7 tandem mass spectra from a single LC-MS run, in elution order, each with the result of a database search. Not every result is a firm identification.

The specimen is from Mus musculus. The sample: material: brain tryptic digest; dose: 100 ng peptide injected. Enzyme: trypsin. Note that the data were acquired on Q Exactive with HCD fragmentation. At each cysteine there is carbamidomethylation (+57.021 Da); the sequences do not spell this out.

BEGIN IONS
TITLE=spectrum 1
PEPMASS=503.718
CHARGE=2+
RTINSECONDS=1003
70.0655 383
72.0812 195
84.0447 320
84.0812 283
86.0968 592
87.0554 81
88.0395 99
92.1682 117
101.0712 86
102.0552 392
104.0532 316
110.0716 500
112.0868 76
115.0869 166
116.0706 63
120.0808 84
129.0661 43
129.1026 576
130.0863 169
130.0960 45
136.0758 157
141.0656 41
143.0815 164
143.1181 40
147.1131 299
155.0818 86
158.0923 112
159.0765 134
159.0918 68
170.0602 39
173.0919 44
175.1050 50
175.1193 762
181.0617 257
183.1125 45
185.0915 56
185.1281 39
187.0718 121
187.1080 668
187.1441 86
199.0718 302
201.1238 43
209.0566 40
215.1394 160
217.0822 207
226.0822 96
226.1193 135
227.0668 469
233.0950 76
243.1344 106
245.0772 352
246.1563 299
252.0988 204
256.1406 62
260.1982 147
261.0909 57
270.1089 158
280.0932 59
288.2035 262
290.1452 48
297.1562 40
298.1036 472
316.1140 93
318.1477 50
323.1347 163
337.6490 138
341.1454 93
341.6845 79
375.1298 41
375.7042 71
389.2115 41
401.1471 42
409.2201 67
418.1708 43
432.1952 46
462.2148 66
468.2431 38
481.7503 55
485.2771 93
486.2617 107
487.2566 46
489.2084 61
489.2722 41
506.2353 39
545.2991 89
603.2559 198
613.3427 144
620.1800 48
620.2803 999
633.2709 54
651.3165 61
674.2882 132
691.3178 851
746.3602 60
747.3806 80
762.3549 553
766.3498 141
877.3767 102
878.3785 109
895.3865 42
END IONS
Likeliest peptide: EDAANN[Ammonia-loss]YAR
Conf.: likely, 65%
Alternative assignments: EDAAN[Ammonia-loss]NYAR (long shot, 10%)
Peak labels (top candidate): 175.12 y1 | 246.16 y2 | 409.22 y3 | 506.24 y4 | 620.28 y5 | 691.32 y6 | 762.35 y7 | 877.38 y8 | 245.08 b2 | 316.11 b3 | 158.09 y1-NH3 | 489.21 y4-NH3 | 603.26 y5-NH3 | 674.29 y6-NH3 | 337.65 y6-NH3(2+) | 227.07 b2-H2O | 298.10 b3-H2O | 102.06 a1 | 217.08 a2 | 375.13 internal NN[Ammonia-loss]Y | 84.04 E-H2O immonium | 87.06 N immonium | 88.04 D immonium | 112.09 R-NH3 immonium | 136.08 Y immonium | 878.38 y8 M+1

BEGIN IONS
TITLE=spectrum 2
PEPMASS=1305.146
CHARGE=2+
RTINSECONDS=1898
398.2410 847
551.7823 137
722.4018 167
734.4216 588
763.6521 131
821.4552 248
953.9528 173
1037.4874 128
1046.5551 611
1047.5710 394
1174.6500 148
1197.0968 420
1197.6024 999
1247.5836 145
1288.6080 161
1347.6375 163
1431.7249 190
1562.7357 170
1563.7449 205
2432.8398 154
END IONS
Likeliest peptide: GGTPPQQQQQQQQQ[Deamidated]PGASPPAAPGPK
Conf.: long shot, 20%
Alternative assignments: GGTPPQQQQQQQQ[Deamidated]QPGASPPAAPGPK (long shot, 15%); GGTPPQQQQQQQ[Deamidated]QQPGASPPAAPGPK (long shot, 10%); GGTPPQQQQQQQQQPGASPPAAPGPK with an M+1 precursor (long shot, 10%)
Peak labels (top candidate): 398.24 y4 | 734.42 y8 | 821.46 y9 | 1046.56 y12 | 1431.72 y15 | 1197.60 y23(2+) | 1288.61 b12-H2O

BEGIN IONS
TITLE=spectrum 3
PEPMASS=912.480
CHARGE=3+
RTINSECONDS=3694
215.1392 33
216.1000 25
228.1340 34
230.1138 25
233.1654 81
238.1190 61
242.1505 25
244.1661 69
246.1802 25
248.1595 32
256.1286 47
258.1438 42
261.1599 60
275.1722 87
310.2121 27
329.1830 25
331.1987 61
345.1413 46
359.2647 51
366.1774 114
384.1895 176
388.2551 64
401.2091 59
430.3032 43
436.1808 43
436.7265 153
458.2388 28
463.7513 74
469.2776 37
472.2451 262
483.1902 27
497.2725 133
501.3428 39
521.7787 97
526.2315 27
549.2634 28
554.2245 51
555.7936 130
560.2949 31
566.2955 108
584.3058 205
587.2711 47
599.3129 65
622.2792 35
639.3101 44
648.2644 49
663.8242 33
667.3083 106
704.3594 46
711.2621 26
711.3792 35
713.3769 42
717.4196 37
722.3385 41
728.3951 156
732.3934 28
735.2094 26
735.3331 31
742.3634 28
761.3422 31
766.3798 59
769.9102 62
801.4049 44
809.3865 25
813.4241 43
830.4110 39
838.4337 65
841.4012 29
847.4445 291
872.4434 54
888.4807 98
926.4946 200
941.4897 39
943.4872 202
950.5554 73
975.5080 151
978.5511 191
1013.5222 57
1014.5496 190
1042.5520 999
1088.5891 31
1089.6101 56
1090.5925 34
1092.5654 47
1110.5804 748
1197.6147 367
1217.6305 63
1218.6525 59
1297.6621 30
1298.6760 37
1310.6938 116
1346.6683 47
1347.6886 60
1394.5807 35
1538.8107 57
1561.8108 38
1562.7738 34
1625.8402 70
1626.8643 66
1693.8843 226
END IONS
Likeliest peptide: none found

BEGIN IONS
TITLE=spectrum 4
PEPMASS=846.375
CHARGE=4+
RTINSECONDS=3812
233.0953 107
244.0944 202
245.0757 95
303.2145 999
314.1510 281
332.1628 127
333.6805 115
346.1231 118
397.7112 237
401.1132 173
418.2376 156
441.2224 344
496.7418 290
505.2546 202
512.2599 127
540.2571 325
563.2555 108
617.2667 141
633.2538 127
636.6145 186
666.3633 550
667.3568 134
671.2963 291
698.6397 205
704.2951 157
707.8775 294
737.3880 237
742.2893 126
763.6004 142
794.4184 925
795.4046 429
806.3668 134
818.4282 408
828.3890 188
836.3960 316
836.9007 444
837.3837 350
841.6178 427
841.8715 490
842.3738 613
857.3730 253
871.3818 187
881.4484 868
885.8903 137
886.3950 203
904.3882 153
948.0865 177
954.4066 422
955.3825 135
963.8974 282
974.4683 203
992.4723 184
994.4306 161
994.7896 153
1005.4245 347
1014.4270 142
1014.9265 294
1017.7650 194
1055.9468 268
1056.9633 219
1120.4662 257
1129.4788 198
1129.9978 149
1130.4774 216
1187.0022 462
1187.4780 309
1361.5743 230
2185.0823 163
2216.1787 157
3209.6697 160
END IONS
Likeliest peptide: MTVAHMWFDNQIHEADTTEDQSGATFDKR with an M+1 precursor
Conf.: very likely, 85%
Peak labels: 303.21 y2 | 418.24 y3 | 666.36 y5 | 333.68 y5(2+) | 737.39 y6 | 794.42 y7 | 397.71 y7(2+) | 881.45 y8 | 441.22 y8(2+) | 505.25 y9(2+) | 885.89 y16(2+) | 954.41 y17(2+) | 636.61 y17(3+) | 842.37 y22(3+) | 904.39 y23(3+) | 948.09 y24(3+) | 233.10 b2 | 332.16 b3 | 540.26 b5 | 671.30 b6 | 857.37 b7 | 617.27 b10(2+) | 1361.57 b11 | 806.37 b13(2+) | 1014.43 b17(2+) | 1129.48 b19(2+) | 1187.00 b20(2+) | 992.47 y9-NH3 | 496.74 y9-NH3(2+) | 314.15 b3-H2O | 1005.42 b17-H2O(2+) | 1055.95 b18-H2O(2+) | 1120.47 b19-H2O(2+) | 512.26 a5 | 841.62 prec-H2O(4+) | 841.87 prec-NH3(4+) | 245.08 internal ED | 346.12 internal TED | 886.40 y16(2+) M+1 | 1014.93 b17(2+) M+1

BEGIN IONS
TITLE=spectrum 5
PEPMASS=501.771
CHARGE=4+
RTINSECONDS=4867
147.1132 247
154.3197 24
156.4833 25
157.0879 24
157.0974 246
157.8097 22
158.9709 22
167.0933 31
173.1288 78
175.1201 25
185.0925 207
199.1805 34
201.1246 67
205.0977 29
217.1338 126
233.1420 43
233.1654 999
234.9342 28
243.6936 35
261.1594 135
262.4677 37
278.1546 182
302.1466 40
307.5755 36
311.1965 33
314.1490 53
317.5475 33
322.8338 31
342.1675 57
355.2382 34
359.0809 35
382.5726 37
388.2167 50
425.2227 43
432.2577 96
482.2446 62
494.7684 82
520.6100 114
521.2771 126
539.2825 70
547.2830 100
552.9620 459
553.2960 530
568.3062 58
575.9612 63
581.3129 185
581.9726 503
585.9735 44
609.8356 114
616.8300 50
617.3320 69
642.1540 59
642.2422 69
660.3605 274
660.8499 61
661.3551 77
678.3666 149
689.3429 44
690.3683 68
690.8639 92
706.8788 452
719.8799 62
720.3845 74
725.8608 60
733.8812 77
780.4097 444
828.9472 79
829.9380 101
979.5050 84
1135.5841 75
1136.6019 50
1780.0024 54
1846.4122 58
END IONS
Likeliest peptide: FISPFGHGLRPVDVGFMK
Conf.: near certain, 98%
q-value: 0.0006
Peak labels: 147.11 y1 | 278.15 y2 | 425.22 y3 | 482.24 y4 | 581.31 y5 | 609.84 y11(2+) | 678.37 y12(2+) | 706.88 y13(2+) | 780.41 y14(2+) | 520.61 y14(3+) | 828.95 y15(2+) | 552.96 y15(3+) | 581.97 y16(3+) | 261.16 b2 | 233.17 a2 | 157.10 internal VG | 173.13 internal IS-CO | 185.09 internal SP | 201.12 internal IS | 205.10 internal FG | 553.30 y15(3+) M+1

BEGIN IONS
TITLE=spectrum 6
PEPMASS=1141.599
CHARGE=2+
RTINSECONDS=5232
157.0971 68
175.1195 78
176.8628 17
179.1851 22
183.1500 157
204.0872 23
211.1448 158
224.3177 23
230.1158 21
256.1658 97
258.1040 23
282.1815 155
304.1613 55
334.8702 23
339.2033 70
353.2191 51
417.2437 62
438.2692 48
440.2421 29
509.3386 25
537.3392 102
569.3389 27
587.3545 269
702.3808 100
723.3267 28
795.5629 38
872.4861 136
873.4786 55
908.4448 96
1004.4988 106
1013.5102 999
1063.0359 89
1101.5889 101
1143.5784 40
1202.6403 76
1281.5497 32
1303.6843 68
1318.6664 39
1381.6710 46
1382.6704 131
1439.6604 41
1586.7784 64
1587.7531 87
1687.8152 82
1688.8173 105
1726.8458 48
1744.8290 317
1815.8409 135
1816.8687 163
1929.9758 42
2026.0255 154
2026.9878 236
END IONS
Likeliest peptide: no reliable match

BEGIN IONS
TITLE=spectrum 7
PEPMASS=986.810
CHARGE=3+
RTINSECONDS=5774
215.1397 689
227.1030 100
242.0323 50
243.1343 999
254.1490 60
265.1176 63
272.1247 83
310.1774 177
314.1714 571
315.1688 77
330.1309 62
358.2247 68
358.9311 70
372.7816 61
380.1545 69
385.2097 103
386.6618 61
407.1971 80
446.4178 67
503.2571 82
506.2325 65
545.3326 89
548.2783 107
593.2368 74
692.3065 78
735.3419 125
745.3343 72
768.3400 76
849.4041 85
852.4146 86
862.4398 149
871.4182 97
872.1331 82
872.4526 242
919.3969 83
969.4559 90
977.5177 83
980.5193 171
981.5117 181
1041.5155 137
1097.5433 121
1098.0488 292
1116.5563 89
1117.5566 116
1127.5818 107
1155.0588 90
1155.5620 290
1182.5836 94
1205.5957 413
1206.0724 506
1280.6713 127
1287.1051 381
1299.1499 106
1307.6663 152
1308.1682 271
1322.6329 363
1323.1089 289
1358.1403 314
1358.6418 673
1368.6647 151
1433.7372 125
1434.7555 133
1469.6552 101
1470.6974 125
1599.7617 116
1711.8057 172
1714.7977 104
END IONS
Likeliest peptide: LEAAYTDLQQILESEKDLEEAEEYK with an M+1 precursor
Conf.: very likely, 85%
Peak labels: 310.18 y2 | 768.34 y6 | 1469.66 y12 | 735.34 y12(2+) | 1711.81 y14 | 1097.54 y18(2+) | 1155.06 y19(2+) | 1205.60 y20(2+) | 1287.11 y21(2+) | 1322.63 y22(2+) | 1358.14 y23(2+) | 243.13 b2 | 314.17 b3 | 385.21 b4 | 548.28 b5 | 215.14 a2 | 265.12 internal YT | 272.12 internal EAA | 330.13 internal EEA | 407.20 internal AAYT | 1098.05 y18(2+) M+1 | 1155.56 y19(2+) M+1 | 1358.64 y23(2+) M+1